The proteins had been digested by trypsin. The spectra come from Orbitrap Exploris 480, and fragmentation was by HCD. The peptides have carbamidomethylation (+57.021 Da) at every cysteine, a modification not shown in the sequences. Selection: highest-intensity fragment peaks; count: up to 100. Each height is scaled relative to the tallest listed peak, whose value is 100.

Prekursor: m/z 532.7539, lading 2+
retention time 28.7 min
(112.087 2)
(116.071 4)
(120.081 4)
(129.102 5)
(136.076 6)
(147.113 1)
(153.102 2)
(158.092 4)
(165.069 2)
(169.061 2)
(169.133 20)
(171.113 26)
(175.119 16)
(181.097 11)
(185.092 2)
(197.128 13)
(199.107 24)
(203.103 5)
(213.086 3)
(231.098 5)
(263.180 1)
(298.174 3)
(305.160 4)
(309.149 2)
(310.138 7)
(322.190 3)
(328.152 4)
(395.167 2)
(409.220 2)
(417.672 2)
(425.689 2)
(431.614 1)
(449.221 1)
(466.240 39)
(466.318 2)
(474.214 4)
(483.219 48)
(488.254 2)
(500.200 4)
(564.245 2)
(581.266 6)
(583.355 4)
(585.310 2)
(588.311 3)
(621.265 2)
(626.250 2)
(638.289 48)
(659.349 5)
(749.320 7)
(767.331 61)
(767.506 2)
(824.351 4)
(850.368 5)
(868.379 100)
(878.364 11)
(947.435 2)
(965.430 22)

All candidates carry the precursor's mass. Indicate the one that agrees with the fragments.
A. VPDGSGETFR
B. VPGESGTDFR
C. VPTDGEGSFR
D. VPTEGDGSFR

Option D.

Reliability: 0.99
Ions assigned:
| m/z | ion |
|---|---|
| 112.087 | imm(R-17) |
| 120.081 | imm(F) |
| 158.092 | y1-17 |
| 169.133 | a2 |
| 171.113 | internal PT-28 |
| 175.119 | y1 |
| 181.097 | internal PT-18 |
| 197.128 | b2 |
| 199.107 | internal PT |
| 203.103 | internal TE-28 |
| 213.086 | internal TE-18 |
| 231.098 | internal TE |
| 298.174 | b3 |
| 305.160 | y2-17 |
| 310.138 | internal PTE-18 |
| 322.190 | y2 |
| 328.152 | internal PTE |
| 409.220 | y3 |
| 425.689 | y8-18(2+) |
| 466.240 | y4 |
| 474.214 | y9-18(2+) |
| 483.219 | y9(2+) |
| 500.200 | internal PTEGD |
| 564.245 | y5-17 |
| 581.266 | y5 |
| 621.265 | y6-17 |
| 638.289 | y6 |
| 749.320 | y7-18 |
| 767.331 | y7 |
| 850.368 | y8-18 |
| 868.379 | y8 |
| 965.430 | y9 |